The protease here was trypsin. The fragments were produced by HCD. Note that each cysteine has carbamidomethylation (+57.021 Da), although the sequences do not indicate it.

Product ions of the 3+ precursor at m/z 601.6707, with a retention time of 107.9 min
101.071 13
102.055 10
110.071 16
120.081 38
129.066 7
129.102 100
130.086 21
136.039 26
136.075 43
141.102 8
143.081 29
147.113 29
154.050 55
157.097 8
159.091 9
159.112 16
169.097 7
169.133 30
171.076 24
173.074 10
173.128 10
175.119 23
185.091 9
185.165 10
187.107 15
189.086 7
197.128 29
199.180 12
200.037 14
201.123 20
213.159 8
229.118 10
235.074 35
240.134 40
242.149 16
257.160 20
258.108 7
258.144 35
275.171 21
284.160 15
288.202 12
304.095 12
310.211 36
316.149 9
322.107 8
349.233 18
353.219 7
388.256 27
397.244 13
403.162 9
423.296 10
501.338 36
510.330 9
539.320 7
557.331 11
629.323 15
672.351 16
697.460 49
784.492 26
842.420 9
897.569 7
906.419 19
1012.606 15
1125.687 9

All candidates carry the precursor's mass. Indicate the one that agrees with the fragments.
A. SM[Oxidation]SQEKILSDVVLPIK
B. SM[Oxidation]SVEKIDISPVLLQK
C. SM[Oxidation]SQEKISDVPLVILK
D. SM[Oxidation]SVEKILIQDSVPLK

Answer: B
Per candidate, the matched b and y ions number 3 for A, 13 for B, 3 for C and 5 for D.

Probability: 0.99
Peak assignments: 101.071 -> Imm-Q, 102.055 -> Imm-E, 129.102 -> y1-H2O, 130.086 -> y1-NH3, 147.113 -> y1, 171.076 -> b2-CH4SO, 235.074 -> b2, 257.160 -> y2-H2O, 258.108 -> b3-CH4SO, 258.144 -> y2-NH3, 275.171 -> y2, 284.160 -> internal SPV, 304.095 -> b3-H2O, 310.211 -> internal PVL, 316.149 -> internal SVE, 322.107 -> b3, 349.233 -> y6++, 388.256 -> y3, 397.244 -> internal ISPV, 403.162 -> b4-H2O, 423.296 -> internal PVLL, 501.338 -> y4, 697.460 -> y6, 784.492 -> y7, 842.420 -> b8-CH4SO, 897.569 -> y8, 906.419 -> b8, 1012.606 -> y9, 1125.687 -> y10